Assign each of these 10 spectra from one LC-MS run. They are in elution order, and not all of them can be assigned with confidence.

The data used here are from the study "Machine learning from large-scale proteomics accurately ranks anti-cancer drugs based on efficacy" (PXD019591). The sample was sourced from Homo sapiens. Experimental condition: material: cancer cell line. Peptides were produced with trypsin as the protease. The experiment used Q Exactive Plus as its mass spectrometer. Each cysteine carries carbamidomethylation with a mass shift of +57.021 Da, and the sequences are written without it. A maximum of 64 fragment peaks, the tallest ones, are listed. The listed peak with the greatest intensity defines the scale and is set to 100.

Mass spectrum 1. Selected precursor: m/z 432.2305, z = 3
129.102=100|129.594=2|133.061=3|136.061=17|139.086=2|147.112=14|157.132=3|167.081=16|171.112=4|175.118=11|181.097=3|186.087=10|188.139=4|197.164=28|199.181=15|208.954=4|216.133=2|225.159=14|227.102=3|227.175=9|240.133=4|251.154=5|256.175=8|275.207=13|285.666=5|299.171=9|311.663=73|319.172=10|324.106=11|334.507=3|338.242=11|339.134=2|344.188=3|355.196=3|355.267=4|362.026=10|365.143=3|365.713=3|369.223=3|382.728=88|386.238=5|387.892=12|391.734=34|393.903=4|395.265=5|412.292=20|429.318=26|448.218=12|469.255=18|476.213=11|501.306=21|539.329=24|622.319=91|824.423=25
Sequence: KILGQSS[Phospho]PEKK (moderate); alternatively KILGQS[Phospho]SPEKK (very weak)
The doubt is over which residue is modified.
Identified fragments (best match): 147.112 y1; 275.207 y2; 501.306 y4; 251.154 y4++; 355.267 b3; 412.292 b4; 129.102 y1-H2O; 129.594 y2-NH3++; 386.238 y3-H2O; 285.666 y5-H3PO4++; 225.159 b2-NH3; 338.242 b3-NH3; 395.265 b4-NH3

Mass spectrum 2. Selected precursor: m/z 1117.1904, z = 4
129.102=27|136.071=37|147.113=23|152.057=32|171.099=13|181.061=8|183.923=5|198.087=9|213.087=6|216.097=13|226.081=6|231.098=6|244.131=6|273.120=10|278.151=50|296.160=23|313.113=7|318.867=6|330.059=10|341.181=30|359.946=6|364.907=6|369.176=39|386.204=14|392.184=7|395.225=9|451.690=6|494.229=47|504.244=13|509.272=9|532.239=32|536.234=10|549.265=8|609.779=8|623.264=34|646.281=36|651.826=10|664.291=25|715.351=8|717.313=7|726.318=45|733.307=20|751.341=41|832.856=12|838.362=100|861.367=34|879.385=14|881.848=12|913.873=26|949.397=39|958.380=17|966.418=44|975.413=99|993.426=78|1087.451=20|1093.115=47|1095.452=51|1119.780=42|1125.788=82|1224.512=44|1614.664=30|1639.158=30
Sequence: QSGLYDSQNPPTVNNCAQDRES[Phospho]PDGS[Phospho]YTEEQSQESEMK (moderate); alternatively QSGLYDSQNPPT[Phospho]VNNCAQDRESPDGS[Phospho]YTEEQSQESEMK (very weak); alternatively QSGLYDSQNPPTVNNCAQDRES[Phospho]PDGSYT[Phospho]EEQSQESEMK (very weak)
The doubt is over which residue is modified.
Identified fragments (best match): 147.113 y1; 278.151 y2; 494.229 y4; 623.264 y5; 751.341 y6; 838.362 y7; 966.418 y8; 1095.452 y9; 1224.512 y10; 216.097 b2; 273.120 b3; 386.204 b4; 549.265 b5; 664.291 b6; 879.385 b8; 993.426 b9; 129.102 y1-H2O; 949.397 y8-NH3; 1614.664 y14-H3PO4; 913.873 y16-H3PO4++; 198.087 b2-H2O; 369.176 b4-NH3; 532.239 b5-NH3; 646.281 b6-H2O; 733.307 b7-H2O; 861.367 b8-H2O; 975.413 b9-H2O; 213.087 int(PD); 231.098 int(TE); 296.160 int(PPT); 395.225 int(PPTV); 509.272 int(PPTVN)

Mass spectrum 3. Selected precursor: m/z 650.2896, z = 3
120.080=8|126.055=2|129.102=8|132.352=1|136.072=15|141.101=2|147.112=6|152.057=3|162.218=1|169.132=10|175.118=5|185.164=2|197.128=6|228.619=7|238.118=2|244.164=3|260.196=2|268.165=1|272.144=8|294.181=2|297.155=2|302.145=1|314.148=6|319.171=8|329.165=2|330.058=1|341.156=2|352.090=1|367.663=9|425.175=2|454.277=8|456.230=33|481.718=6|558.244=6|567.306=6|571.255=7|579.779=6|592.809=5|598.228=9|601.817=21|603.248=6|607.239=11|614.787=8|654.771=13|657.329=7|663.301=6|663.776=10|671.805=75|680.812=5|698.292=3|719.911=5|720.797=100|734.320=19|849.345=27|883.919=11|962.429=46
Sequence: GKIMPNS[Phospho]FIM[Oxidation]MFKT[Phospho]K (very weak); alternatively GKIM[Oxidation]PNS[Phospho]FIMMFKT[Phospho]K (very weak)
The doubt is over which residue is modified.
Identified fragments (best match): 147.112 y1; 456.230 y3; 228.619 y3++; 302.145 y4++; 734.320 y5; 367.663 y5++; 571.255 y8++; 654.771 y9++; 129.102 y1-H2O; 141.101 b3-H2O++; 120.080 imm. F

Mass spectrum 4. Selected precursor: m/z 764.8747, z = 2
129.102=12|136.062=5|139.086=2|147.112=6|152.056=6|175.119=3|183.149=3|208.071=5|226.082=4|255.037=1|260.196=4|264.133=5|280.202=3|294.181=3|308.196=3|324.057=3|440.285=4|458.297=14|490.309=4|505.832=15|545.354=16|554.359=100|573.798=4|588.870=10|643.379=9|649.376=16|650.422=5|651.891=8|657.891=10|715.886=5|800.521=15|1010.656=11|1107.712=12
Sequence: S[Phospho]SS[Phospho]PPILTKPTLK (weak); alternatively SS[Phospho]S[Phospho]PPILTKPTLK (weak)
The doubt is over which residue is modified.
Identified fragments (best match): 147.112 y1; 260.196 y2; 458.297 y4; 800.521 y7; 1010.656 y9; 505.832 y9++; 1107.712 y10; 554.359 y10++; 255.037 b2; 129.102 y1-H2O; 440.285 y4-H2O; 545.354 y10-H2O++; 588.870 y11-H3PO4++; 324.057 b3-H3PO4; 715.886 p-H3PO4++; 308.196 int(PPI); 650.422 int(PPILTK)

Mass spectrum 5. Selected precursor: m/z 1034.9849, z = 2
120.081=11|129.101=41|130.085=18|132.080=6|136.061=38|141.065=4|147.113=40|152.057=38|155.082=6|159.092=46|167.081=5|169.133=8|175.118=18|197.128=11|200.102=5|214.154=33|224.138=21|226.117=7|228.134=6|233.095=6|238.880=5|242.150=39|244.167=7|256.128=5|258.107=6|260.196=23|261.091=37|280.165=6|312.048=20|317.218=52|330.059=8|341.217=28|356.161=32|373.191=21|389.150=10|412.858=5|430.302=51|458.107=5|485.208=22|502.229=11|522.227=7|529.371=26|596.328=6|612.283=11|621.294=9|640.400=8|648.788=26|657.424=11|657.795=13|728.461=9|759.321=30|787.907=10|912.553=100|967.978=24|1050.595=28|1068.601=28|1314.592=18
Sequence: QLMEQDASSS[Phospho]PSAQVIGLK (moderate); alternatively QLMEQDASS[Phospho]SPSAQVIGLK (very weak); alternatively QLMEQDAS[Phospho]SSPSAQVIGLK (very weak)
The doubt is over which residue is modified.
Identified fragments (best match): 147.113 y1; 260.196 y2; 317.218 y3; 430.302 y4; 529.371 y5; 657.424 y6; 728.461 y7; 912.553 y9; 242.150 b2; 373.191 b3; 502.229 b4; 129.101 y1-H2O; 130.085 y1-NH3; 640.400 y6-NH3; 1068.601 y11-H3PO4; 224.138 b2-H2O; 356.161 b3-NH3; 485.208 b4-NH3; 612.283 b5-H2O; 214.154 a2; 200.102 int(AQ); 228.134 int(QV); 233.095 int(ME-CO); 256.128 int(PSA); 258.107 int(EQ); 261.091 int(ME); 341.217 int(QVI); 389.150 int(MEQ)

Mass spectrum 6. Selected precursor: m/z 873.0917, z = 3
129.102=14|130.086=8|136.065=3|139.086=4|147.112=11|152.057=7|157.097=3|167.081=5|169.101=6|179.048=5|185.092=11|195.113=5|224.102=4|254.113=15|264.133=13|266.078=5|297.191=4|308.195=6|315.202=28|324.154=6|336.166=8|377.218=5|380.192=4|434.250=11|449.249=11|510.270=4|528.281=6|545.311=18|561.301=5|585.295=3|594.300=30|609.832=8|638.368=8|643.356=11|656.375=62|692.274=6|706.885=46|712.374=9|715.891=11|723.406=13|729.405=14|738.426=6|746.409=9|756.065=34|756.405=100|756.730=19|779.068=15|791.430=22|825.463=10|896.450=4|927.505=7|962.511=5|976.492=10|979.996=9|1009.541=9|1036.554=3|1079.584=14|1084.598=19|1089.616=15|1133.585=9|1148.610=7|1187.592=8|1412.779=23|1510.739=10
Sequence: SPS[Phospho]PPLPTHIPPEPPRT[Phospho]PPFPAK (moderate); alternatively S[Phospho]PSPPLPTHIPPEPPRT[Phospho]PPFPAK (very weak)
The doubt is over which residue is modified.
Identified fragments (best match): 147.112 y1; 315.202 y3; 656.375 y6; 1187.592 y10; 594.300 y10++; 1510.739 y13; 979.996 y17++; 1133.585 y20++; 756.065 y20+++; 185.092 b2; 129.102 y1-H2O; 130.086 y1-NH3; 297.191 y3-H2O; 1089.616 y10-H3PO4; 545.311 y10-H3PO4++; 585.295 y10-H2O++; 609.832 y11-H3PO4++; 706.885 y13-H3PO4++; 1084.598 y20-H3PO4++; 167.081 b2-H2O; 254.113 b3-H3PO4; 561.301 b6-H3PO4; 1009.541 b10-H3PO4; 157.097 a2; 195.113 int(PP); 308.195 int(PPL); 324.154 int(PPE); 336.166 int(PTH); 449.249 int(LPTH); 510.270 int(PPFPA); 643.356 int(PPLPTH)

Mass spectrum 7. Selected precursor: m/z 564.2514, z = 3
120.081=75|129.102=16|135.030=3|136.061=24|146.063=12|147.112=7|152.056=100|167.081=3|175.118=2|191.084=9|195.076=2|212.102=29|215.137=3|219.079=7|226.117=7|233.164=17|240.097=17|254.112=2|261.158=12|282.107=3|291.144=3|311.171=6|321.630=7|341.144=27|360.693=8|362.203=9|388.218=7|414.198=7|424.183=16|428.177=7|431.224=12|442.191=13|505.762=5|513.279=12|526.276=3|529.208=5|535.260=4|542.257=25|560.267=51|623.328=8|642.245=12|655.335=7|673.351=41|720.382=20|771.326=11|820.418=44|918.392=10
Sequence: MSPNETLFLES[Phospho]TNK (strong)
Identified fragments: 147.112 y1; 261.158 y2; 362.203 y3; 771.326 y6; 918.392 y7; 219.079 b2; 129.102 y1-H2O; 431.224 y4-H3PO4; 560.267 y5-H3PO4; 673.351 y6-H3PO4; 820.418 y7-H3PO4; 191.084 a2; 212.102 int(PN); 215.137 int(TL); 341.144 int(PNE); 428.177 int(SPNE); 442.191 int(PNET); 120.081 imm. F

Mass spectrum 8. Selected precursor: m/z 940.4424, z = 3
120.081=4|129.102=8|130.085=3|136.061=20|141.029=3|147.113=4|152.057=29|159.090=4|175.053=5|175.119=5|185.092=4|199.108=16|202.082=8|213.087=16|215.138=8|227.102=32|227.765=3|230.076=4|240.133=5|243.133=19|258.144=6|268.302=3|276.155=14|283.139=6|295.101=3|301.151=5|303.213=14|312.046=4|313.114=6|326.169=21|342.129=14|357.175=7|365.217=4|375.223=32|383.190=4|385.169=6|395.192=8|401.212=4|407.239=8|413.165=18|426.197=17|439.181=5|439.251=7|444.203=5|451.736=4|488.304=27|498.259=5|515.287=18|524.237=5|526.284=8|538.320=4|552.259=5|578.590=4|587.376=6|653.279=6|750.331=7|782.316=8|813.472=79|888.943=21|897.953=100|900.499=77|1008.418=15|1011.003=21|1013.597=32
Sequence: LENSVSAPEPDIS[Phospho]EEELSPEVIVEK (very strong)
Identified fragments: 147.113 y1; 276.155 y2; 375.223 y3; 488.304 y4; 587.376 y5; 813.472 y7; 407.239 y7++; 900.499 y8; 1013.597 y9; 243.133 b2; 357.175 b3; 444.203 b4; 129.102 y1-H2O; 130.085 y1-NH3; 258.144 y2-H2O; 897.953 y16-H3PO4++; 1011.003 y18-H3PO4++; 426.197 b4-H2O; 215.138 a2; 185.092 int(SP); 199.108 int(PE-CO); 202.082 int(NS); 213.087 int(PD); 227.102 int(PE); 283.139 int(NSV-H2O); 301.151 int(NSV); 326.169 int(PDI); 342.129 int(EPD); 385.169 int(SAPE); 395.192 int(APEP); 439.181 int(PEPD); 439.251 int(PEVI); 538.320 int(PEVIV)

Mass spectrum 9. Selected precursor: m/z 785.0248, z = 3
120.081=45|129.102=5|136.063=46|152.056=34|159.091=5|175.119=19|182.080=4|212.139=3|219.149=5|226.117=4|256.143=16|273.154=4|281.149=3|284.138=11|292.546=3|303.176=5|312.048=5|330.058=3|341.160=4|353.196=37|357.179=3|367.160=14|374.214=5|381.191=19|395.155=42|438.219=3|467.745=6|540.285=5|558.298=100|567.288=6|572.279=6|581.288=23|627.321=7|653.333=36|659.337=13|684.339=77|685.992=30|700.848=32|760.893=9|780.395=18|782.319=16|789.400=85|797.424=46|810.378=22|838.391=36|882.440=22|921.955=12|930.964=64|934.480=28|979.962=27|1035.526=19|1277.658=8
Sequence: [Gln->pyro-Glu]-QDAPPWGSGVELTHLGS[Phospho]PSAQR (very strong)
Identified fragments: 175.119 y1; 303.176 y2; 374.214 y3; 558.298 y5; 782.319 y7; 838.391 y16++; 979.962 y18++; 685.992 y19+++; 395.155 b4; 540.285 y5-H2O; 627.321 y6-H3PO4; 684.339 y7-H3PO4; 797.424 y8-H3PO4; 934.480 y9-H3PO4; 467.745 y9-H3PO4++; 1035.526 y10-H3PO4; 1277.658 y12-H3PO4; 760.893 y15-H3PO4++; 789.400 y16-H3PO4++; 882.440 y17-H3PO4++; 930.964 y18-H3PO4++; 367.160 a4; 256.143 int(PW-CO); 284.138 int(PW); 341.160 int(PWG); 381.191 int(PPW); 159.091 imm. W

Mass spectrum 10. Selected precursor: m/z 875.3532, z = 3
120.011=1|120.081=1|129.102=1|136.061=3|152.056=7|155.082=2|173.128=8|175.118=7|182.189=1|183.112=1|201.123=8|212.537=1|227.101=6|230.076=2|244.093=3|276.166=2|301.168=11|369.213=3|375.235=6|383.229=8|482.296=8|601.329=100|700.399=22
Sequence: SLLS[Phospho]VS[Phospho]SGMEGDNEDNEVPEVTR (very weak); alternatively SLLS[Phospho]VSS[Phospho]GMEGDNEDNEVPEVTR (very weak); alternatively S[Phospho]LLSVS[Phospho]SGMEGDNEDNEVPEVTR (very weak); alternatively S[Phospho]LLSVSS[Phospho]GMEGDNEDNEVPEVTR (very weak)
The doubt is over which residue is modified.
Identified fragments (best match): 175.118 y1; 276.166 y2; 375.235 y3; 601.329 y5; 301.168 y5++; 700.399 y6; 201.123 b2; 183.112 b2-H2O; 383.229 b4-H3PO4; 482.296 b5-H3PO4; 173.128 a2; 227.101 int(PE); 230.076 int(DN); 244.093 int(NE)